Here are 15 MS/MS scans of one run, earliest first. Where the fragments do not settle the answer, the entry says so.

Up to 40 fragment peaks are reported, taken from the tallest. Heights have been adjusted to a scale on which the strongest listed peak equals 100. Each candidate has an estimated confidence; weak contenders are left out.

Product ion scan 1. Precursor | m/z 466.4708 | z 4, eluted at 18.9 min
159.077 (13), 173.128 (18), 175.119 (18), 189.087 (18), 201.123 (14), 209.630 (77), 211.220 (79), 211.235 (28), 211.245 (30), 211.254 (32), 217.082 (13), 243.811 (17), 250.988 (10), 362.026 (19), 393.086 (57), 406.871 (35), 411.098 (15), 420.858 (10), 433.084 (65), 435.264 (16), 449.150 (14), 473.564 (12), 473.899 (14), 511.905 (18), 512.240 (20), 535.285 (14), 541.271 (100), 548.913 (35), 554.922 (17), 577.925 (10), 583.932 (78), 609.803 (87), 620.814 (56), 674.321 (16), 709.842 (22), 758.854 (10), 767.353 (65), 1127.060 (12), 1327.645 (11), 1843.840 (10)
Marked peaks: y1 = 175.12, y3(2+) = 209.63, y10(2+) = 541.27, y11(2+) = 609.80, y11(3+) = 406.87, y12(2+) = 674.32, y13(2+) = 709.84, y13(3+) = 473.56, y14(2+) = 767.35, y14(3+) = 511.91, y15(3+) = 554.92, y16(3+) = 583.93, b2 = 201.12, a2 = 173.13, AS internal = 159.08, SE-CO internal = 189.09, SE internal = 217.08, y13(3+)+i = 473.90, y14(3+)+i = 512.24
Match: LSEDAEHGYVAASDSRR
Match probability: 98%
Competing matches: none in contention

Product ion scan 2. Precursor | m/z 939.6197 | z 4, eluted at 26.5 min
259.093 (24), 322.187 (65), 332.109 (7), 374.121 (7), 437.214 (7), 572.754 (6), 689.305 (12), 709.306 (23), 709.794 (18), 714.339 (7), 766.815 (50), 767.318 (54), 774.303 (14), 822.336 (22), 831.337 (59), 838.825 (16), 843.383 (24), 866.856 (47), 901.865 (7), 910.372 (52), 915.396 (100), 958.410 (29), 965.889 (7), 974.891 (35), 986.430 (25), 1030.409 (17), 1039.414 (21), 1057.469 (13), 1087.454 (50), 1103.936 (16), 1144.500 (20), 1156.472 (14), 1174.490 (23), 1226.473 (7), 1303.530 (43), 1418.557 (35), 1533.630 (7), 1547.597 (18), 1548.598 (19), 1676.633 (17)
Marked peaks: -
Match: no confident match

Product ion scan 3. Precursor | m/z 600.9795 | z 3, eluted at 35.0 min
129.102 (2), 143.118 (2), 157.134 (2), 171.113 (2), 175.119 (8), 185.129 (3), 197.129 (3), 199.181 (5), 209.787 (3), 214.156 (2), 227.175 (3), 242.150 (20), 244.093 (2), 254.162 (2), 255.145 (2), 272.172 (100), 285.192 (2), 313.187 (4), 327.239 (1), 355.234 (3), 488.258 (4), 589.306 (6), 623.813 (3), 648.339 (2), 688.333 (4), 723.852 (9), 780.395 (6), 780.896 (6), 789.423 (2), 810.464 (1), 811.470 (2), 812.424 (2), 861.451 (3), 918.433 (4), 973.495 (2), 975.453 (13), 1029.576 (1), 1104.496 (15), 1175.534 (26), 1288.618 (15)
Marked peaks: y1 = 175.12, y2 = 272.17, y11(2+) = 623.81, y12(2+) = 688.33, y13(2+) = 723.85, y14(2+) = 780.40, b3 = 242.15, b4 = 355.23, y2-H2O = 254.16, y2-NH3 = 255.15, a3 = 214.16, a4 = 327.24, AI-CO internal = 157.13, AI internal = 185.13, IL-CO internal = 199.18, IL internal = 227.18, y14(2+)+i = 780.90
Match: GAILAEGPYAEVSRDPR
Match probability: 90%
Competing matches: none in contention

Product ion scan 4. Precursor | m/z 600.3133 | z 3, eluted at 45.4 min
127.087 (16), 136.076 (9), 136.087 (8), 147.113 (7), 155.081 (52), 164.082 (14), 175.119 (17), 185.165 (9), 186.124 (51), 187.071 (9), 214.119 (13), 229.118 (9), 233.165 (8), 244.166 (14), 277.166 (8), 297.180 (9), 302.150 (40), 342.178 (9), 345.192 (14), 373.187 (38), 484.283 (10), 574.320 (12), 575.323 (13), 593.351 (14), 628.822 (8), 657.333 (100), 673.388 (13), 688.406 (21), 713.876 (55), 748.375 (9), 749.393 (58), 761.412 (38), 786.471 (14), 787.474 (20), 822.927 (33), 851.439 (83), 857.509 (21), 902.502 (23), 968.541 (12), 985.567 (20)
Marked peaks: -
Match: no confident match
Seems to contain ions of: NVQALVENLAK, 2+, precursor 599.84. Ions: y1 = 147.11, b2 = 214.12, b3 = 342.18, y5 = 574.32, y6 = 673.39, y7 = 786.47, y8 = 857.51, y9 = 985.57

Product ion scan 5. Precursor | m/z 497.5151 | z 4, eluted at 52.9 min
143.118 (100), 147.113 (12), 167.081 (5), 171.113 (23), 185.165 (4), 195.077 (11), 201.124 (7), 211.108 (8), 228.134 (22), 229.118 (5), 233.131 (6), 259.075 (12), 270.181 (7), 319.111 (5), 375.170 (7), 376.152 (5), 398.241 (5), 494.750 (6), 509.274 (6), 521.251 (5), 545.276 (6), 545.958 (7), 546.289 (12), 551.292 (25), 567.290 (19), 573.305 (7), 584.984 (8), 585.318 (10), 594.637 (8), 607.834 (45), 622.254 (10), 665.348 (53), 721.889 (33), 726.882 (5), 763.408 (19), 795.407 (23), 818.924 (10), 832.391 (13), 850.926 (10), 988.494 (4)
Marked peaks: -
Match: no reliable match

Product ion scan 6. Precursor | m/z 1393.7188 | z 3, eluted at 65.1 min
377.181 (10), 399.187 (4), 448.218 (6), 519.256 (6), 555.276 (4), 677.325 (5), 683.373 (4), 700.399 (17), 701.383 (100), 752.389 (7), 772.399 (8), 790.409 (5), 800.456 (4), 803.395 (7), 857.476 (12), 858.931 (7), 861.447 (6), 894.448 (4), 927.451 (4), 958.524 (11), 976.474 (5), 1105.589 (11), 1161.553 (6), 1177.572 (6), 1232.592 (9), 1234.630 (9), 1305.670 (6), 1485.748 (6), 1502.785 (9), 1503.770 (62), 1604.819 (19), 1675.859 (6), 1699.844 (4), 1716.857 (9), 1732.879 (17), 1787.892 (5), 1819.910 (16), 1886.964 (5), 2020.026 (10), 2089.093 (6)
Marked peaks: -
Match: unknown

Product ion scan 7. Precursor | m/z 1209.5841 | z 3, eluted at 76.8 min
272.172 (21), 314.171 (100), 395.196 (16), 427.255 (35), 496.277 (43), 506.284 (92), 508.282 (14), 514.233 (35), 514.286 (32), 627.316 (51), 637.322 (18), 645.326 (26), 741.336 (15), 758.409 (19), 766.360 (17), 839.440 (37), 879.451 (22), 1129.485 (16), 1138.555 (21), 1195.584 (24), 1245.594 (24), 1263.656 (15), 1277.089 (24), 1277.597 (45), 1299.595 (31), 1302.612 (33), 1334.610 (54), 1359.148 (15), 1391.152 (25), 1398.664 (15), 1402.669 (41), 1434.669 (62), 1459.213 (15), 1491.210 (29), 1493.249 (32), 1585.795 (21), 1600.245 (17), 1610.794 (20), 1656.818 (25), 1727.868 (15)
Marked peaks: -
Match: unassigned

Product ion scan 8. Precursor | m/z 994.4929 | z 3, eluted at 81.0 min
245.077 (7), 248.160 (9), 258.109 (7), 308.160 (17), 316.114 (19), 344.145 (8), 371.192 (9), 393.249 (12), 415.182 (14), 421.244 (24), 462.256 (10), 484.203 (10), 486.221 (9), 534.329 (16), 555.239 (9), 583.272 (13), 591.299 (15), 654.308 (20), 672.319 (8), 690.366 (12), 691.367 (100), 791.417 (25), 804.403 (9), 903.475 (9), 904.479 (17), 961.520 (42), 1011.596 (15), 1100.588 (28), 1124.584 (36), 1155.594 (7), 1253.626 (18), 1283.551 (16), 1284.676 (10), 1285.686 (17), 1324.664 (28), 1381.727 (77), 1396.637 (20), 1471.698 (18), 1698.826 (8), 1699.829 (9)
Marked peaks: -
Match: no confident match

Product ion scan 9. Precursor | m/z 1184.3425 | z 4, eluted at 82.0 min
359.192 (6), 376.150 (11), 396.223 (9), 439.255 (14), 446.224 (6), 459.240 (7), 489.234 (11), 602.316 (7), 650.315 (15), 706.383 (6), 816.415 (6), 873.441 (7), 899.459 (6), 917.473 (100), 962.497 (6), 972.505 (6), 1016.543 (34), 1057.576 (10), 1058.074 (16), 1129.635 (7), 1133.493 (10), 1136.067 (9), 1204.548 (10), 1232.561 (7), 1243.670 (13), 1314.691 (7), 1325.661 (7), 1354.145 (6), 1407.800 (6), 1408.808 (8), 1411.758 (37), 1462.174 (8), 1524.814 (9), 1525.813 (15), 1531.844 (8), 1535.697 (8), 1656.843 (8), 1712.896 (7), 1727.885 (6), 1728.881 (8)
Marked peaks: -
Match: not identified

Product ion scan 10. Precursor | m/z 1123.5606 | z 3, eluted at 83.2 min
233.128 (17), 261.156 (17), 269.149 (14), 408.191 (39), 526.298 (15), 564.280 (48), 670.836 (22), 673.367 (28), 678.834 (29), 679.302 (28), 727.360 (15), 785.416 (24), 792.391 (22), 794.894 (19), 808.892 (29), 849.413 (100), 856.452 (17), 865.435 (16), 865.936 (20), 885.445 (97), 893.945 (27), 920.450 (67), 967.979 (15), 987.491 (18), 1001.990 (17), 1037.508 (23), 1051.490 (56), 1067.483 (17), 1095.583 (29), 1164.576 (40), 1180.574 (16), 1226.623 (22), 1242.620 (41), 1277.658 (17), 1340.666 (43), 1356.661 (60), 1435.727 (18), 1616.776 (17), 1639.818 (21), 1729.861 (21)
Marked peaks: y23(2+) = 1242.62, b14 = 1356.66
Match: TGWLSGALVPESGTEDVGALHAM(ox)LAQRFADPR
Match probability: 25%
Competing matches: none in contention

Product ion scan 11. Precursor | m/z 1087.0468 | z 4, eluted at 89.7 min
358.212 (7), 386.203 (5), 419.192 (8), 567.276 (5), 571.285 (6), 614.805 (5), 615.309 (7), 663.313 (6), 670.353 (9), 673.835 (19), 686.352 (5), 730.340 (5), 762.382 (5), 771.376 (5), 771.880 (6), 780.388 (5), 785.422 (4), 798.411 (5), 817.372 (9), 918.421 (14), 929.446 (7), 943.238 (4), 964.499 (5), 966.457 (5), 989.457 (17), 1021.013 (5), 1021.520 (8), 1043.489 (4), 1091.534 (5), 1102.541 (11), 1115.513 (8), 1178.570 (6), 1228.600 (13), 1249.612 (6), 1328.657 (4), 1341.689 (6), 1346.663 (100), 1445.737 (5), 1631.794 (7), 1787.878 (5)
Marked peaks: -
Match: not identified

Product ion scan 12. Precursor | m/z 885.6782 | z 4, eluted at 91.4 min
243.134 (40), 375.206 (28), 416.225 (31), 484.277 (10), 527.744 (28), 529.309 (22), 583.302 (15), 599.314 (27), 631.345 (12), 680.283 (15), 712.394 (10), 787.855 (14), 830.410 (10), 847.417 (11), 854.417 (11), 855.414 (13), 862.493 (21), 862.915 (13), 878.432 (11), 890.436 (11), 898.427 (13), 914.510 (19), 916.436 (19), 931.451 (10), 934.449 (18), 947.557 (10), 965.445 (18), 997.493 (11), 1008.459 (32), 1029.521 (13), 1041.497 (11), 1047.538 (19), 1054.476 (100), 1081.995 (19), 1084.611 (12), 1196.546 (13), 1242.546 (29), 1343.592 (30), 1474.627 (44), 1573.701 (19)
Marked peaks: -
Match: unidentified

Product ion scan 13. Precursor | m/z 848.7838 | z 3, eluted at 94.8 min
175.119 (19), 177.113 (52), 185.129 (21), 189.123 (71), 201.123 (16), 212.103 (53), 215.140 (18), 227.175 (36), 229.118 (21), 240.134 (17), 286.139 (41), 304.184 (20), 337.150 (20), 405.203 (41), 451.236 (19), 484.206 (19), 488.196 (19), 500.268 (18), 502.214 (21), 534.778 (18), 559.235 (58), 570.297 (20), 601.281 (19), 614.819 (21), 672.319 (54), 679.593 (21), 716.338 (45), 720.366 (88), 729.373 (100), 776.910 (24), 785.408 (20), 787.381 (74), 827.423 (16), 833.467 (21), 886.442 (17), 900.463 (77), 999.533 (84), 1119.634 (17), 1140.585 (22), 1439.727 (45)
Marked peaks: -
Match: unassigned

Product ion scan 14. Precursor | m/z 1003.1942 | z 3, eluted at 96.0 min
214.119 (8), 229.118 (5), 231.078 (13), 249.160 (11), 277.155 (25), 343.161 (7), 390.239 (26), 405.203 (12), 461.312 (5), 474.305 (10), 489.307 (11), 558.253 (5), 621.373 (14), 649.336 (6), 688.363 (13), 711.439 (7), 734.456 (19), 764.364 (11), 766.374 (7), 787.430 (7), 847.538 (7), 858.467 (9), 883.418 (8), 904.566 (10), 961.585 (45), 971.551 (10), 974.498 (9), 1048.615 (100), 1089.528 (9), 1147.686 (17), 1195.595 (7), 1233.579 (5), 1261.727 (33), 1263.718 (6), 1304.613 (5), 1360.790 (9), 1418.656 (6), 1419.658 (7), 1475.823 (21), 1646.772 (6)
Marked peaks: -
Match: no confident match

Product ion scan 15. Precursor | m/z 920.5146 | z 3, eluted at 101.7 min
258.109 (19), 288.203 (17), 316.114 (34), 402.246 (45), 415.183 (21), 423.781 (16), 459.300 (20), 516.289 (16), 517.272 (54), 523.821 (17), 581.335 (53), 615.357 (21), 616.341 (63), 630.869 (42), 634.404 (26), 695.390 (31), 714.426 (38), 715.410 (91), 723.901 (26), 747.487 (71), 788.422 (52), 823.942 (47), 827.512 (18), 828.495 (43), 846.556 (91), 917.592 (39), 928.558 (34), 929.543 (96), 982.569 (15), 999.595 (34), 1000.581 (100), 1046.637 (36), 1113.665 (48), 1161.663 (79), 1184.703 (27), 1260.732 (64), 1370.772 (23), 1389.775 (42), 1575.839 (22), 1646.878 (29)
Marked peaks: y6 = 715.41, y7 = 828.50, y13(2+) = 723.90, b5 = 616.34, b15 = 1646.88, b15(2+) = 823.94
Match: LEPYLLATAARNPHVADVLVEIAQR
Match probability: 55%
Competing matches: none in contention

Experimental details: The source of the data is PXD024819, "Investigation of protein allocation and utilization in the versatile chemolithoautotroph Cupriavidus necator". The specimen is from Cupriavidus necator H16. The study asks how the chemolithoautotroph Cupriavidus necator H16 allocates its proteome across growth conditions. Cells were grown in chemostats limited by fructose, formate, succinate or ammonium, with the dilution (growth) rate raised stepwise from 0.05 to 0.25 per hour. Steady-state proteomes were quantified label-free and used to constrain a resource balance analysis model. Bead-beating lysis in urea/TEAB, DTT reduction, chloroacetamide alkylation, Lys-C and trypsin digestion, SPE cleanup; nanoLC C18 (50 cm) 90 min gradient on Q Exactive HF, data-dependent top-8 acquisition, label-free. The sample: strain: H16 (DSM 428); genome: GCA_000009285.2; material: whole cells; setting: chemostat steady state; medium: minimal medium, ammonium limitation (fructose carbon source); dilution rate: 0.20 per hour. The proteins were cleaved with trypsin. Spectra were recorded on Q Exactive HF using HCD fragmentation.